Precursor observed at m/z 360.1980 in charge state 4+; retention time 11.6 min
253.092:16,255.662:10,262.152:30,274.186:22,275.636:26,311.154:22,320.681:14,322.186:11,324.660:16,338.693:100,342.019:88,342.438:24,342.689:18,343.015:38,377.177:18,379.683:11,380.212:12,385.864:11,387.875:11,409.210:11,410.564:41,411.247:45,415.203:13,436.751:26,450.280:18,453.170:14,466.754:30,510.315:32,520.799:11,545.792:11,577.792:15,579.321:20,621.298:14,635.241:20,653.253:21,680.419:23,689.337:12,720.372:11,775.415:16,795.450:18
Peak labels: 255.662 -> y4²⁺, 274.186 -> y2, 342.438 -> y12⁴⁺, 342.689 -> y12⁴⁺ isotope, 379.683 -> b7²⁺, 410.564 -> y11³⁺, 411.247 -> y3, 415.203 -> b8²⁺, 466.754 -> y8²⁺, 510.315 -> y4, 621.298 -> internal PTVHDA, 680.419 -> y6, 795.450 -> y7
What it could be:
1) AHPTVHDAVVHVR (very high, 99%)
PTMs: none; Molecular formula: C63H100N22O17; Calculated monoisotopic mass: 1436.7637 Da; Explained intensity: 33%; Bonds covered: 9 of 12; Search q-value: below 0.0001; Species: Myxococcus xanthus; Precursor neutral mass: 1436.763 Da; Order not fixed by the main ion series: P3-V5, V12-R13

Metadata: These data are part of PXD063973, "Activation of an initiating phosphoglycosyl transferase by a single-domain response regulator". The sample analysed here came from Myxococcus xanthus DK 1622. Experimental condition: strain: DK1622 background; material: cells. The protein sample was treated with trypsin for digestion. For these measurements the instrument was Orbitrap Exploris 480 and fragmentation was done by HCD.